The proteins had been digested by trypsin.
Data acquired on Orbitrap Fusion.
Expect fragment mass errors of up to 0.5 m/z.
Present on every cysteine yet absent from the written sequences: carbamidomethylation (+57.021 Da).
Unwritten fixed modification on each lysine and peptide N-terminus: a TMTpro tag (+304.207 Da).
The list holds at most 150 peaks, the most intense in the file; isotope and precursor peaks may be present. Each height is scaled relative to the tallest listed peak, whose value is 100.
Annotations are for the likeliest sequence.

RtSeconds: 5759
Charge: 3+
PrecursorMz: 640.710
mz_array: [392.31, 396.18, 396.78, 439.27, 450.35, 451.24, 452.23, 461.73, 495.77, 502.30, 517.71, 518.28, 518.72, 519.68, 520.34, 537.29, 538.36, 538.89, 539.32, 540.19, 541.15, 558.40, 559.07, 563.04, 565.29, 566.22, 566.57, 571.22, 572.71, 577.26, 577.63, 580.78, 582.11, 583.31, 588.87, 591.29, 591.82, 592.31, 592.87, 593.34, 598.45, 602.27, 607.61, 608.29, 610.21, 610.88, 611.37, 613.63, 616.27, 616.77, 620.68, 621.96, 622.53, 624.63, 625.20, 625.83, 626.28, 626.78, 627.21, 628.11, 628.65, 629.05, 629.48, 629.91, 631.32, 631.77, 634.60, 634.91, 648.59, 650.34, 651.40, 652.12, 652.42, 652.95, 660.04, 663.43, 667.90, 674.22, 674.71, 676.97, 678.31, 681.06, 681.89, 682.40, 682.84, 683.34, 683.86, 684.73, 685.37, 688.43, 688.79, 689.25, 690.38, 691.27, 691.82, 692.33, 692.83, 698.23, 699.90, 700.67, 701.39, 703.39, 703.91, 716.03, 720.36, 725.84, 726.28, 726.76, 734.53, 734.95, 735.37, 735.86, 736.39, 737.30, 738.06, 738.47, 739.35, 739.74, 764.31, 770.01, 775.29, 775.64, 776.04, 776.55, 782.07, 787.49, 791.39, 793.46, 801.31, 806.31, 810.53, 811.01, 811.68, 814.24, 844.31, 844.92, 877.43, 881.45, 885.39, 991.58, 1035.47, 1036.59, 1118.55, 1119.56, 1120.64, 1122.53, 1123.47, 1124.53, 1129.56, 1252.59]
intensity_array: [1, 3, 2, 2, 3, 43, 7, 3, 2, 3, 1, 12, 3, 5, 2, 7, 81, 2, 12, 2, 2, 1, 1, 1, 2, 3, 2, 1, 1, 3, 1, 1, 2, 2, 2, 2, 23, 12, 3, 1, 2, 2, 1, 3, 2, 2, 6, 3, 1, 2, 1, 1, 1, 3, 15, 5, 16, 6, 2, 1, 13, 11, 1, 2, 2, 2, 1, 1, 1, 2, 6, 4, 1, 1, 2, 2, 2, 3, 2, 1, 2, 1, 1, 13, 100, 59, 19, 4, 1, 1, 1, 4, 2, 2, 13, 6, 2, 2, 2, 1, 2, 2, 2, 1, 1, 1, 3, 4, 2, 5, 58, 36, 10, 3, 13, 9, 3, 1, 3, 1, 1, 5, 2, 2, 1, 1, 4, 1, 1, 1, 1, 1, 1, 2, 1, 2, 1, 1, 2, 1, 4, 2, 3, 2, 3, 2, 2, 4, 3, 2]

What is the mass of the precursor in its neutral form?
1919.108 Da; that is (m/z − 1.00728) times 3.

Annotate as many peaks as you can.
451.24 -> y_1, 538.36 -> y_2, 651.40 -> y_3, 738.47 -> y_4, 461.73 -> b_7^2+, 1035.47 -> b_8, 518.28 -> b_8^2+, 591.82 -> b_9^2+, 691.82 -> b_11^2+, 735.37 -> b_12^2+, 626.28 -> b_10-H2O^2+, 682.84 -> b_11-H2O^2+, 452.23 -> y_1 iso1, 739.35 -> y_4 iso1, 1036.59 -> b_8 iso1

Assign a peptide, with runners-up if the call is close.
#1 SPTFAGGLFSISK, very strong